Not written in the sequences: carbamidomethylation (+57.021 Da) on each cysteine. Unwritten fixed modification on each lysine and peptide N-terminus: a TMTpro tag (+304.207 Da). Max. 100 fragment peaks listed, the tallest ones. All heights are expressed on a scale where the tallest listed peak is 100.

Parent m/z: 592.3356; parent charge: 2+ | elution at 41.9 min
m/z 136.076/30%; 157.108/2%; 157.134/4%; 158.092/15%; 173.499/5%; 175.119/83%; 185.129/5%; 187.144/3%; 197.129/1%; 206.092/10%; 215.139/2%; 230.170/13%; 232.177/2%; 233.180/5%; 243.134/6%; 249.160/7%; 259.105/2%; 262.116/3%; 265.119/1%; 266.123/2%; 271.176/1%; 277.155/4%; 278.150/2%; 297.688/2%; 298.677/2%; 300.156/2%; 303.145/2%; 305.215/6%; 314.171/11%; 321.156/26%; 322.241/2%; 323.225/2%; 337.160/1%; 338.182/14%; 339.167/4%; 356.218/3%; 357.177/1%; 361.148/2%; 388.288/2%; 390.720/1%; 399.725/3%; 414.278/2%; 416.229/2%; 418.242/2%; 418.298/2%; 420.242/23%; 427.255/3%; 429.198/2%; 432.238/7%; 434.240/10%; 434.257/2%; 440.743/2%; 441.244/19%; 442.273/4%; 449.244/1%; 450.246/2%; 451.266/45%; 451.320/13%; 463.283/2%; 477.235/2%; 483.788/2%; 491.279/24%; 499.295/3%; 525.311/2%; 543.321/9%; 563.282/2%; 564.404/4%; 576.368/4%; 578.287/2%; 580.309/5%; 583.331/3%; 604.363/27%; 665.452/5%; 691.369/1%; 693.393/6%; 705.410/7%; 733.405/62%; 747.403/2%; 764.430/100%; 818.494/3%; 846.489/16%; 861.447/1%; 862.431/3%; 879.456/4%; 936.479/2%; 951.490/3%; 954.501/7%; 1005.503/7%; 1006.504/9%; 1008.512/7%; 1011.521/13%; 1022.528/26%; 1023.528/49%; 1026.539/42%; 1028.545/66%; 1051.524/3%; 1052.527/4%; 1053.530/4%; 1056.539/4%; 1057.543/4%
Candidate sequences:
1) DALELYR (0.80)
2) DAIELYR (0.20)
The sequence fits with Ile and with Leu.
Observed mass: 1182.657 Da
Matched peaks (best match): y6 (764.430), y1 (175.119), b4 (733.405), y3 (451.266), immonium Y (136.076), b3 (604.363), y2-NH3 (321.156), b2 (491.279), b1 (420.242), b5 (846.489), y1-NH3 (158.092), y2 (338.182), ALE internal (314.171), y3-NH3 (434.240), LY-CO internal (249.160), a4 (705.410), LE internal (243.134), tag ion (305.215), y5 (693.393), AL internal (185.129), y4 (580.309), a3 (576.368), AL-CO internal (157.134), LY internal (277.155), ALEL internal (427.255), LEL internal (356.218), prec-H2O²⁺ (583.331), a5 (818.494), y4-NH3 (563.282), y1-H2O (157.108), LE-CO internal (215.139), a2 (463.283), y6-NH3 (747.403)

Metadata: The biological material was derived from Rattus norvegicus. Sample conditions: material: whole brain. The enzyme used for digestion was trypsin. The measurements used Orbitrap Fusion as the mass spectrometer and HCD for fragmentation.